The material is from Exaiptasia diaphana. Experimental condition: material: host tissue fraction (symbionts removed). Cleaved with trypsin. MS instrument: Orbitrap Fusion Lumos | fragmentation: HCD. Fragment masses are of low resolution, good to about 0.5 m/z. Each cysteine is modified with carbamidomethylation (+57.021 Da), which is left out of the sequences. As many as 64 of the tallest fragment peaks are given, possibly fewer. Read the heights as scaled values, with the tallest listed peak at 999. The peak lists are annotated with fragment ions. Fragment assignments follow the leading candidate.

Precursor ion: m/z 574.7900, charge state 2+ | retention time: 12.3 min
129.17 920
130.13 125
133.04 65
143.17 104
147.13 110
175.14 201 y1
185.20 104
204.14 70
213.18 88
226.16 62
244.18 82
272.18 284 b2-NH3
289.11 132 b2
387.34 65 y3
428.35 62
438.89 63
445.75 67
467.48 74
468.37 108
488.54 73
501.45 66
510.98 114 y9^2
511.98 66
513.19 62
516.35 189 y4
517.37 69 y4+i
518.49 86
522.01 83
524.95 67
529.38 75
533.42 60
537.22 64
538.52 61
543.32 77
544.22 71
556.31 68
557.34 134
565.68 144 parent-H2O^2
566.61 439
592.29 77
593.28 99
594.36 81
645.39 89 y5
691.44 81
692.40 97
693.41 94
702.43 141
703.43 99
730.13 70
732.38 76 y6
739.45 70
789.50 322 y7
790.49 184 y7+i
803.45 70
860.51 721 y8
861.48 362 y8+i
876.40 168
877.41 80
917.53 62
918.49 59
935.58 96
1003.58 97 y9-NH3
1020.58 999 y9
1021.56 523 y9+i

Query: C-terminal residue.
Arginine, i.e. R.

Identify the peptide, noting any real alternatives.
KCAGSEEIVR (very high, 99%)

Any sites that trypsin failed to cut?
It contains 1, located after K1.

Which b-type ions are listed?
b2.

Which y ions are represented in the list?
y1, y3, y4, y5, y6, y7, y8 and y9.

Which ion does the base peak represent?
You are looking at y9 at m/z 1020.58, which corresponds to the last 9 residues (CAGSEEIVR), charge 1+.